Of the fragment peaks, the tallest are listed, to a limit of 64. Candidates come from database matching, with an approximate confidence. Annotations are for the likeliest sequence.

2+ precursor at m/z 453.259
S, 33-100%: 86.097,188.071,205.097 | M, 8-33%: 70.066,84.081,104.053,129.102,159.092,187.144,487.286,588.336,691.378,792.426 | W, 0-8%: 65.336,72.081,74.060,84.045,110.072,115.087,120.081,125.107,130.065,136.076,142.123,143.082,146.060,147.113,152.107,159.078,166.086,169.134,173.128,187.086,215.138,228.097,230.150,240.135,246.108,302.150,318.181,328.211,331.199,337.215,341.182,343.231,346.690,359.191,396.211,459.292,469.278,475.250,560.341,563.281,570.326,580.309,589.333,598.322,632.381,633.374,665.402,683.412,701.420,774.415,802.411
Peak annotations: 205.097 is y1, 318.181 is y2, 563.281 is y5, 691.378 is y6, 792.426 is y7, 215.138 is b2, 343.231 is b3, 588.336 is b6, 701.420 is b7, 187.086 is y1-H2O, 774.415 is y7-H2O, 570.326 is b6-H2O, 683.412 is b7-H2O, 187.144 is a2, 560.341 is a6, 159.078 is int TG, 228.097 is int TGS-H2O, 230.150 is int TK, 246.108 is int TGS, 331.199 is int TKT, 359.191 is int TGSL, 74.060 is Imm-T, 84.081 is Imm-K-NH3, 86.097 is Imm-L/I, 159.092 is Imm-W, 589.333 is b6 iso1
Proposed sequence: LTKTGSLW
Conf.: almost certain
Next best: nothing close
Mods: none | Molecular formula: C42H68N10O12 | Calculated monoisotopic mass: 904.5018 Da | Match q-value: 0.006 | Order taken from the database: T4-S6

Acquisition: Taxon: Homo sapiens. Sample conditions: material: kidney tumour tissue; clinical group: renal cell carcinoma; extract: HLA class I immunopeptides (W6/32 immunoprecipitation); fraction: 3. Digestion enzyme: none used. The peptides were measured on Q Exactive HF.